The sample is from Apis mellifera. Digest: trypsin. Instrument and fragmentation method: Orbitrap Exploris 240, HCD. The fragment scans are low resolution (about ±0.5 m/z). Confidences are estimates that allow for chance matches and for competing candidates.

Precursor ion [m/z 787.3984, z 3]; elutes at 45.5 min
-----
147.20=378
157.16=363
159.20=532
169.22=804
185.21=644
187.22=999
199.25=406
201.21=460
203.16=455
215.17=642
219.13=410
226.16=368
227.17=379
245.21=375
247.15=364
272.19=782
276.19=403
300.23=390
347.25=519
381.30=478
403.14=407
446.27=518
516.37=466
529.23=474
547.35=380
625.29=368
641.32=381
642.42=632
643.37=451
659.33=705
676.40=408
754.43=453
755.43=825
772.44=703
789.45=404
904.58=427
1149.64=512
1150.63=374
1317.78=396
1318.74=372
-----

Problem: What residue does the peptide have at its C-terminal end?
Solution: That is lysine (K).

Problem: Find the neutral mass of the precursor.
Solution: Evaluating 3 × (m/z − 1.00728) gives 2359.173 Da.

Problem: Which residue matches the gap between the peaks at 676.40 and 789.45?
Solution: Gap: 113.05 | Match: leucine or isoleucine (L/I) | Residue mass: 113.08

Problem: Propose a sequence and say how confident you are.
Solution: QYNGPVLIASPAGGMDIETVAEK
Probability correct: 0.99
Alternatives: nothing close

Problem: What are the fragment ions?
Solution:
147.20  y1
276.19  y2
347.25  y3
446.27  y4
547.35  y5
641.32  b6-H2O
659.33  b6 or y13 2+
676.40  y6
754.43  b7-H2O
755.43  b7-NH3
772.44  b7
789.45  y7
904.58  y8
1149.64  y11
1150.63  y11 isotope
1317.78  y13
1318.74  y13 isotope

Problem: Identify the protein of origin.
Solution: Succinate--CoA ligase [GDP-forming] subunit beta, mitochondrial (LOC725169, A0A7M7L8V2), residues 1370 to 1392.

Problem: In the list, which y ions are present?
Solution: y1, y2, y3, y4, y5, y6, y7, y8, y11 and y13.

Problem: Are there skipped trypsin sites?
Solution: No, none.

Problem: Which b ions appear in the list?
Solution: b7.